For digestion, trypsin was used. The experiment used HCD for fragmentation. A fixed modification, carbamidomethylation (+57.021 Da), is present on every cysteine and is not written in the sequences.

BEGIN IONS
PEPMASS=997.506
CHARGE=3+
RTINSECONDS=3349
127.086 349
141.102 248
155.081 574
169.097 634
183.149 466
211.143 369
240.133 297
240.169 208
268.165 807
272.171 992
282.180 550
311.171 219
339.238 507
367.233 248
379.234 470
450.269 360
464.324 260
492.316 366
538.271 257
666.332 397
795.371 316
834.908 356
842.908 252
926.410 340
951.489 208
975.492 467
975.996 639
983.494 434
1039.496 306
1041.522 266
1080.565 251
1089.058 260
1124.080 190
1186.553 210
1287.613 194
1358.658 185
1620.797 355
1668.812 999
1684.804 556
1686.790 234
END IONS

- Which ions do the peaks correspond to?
  a2 127.086
internal PA-CO 141.102
b2 155.081
internal PA 169.097
internal PL-CO 183.149
internal PL 211.143
internal PAA 240.133
a3 240.169
b3 268.165
y2 272.171
internal LPA 282.180
internal PAAA 311.171
a4 339.238
b4 367.233
internal PLPA 379.234
b5-CH4SO 450.269
internal PLPAL 492.316
y4 538.271
y5 666.332
y6 795.371
y15(2+) 834.908
y7 926.410
y18(2+) 975.492
y18(2+) 13C 975.996
y8 1039.496
b10 1041.522
y20(2+) 1080.565
y21(2+) 1124.080
y9 1186.553
y10 1287.613
y11 1358.658
y15 1668.812

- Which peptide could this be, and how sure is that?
  GPLVM[+15.9949]TESPLPALPAAAATFLMEQHEPR
ID confidence: 99%

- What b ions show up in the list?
  b2, b3, b4 and b10.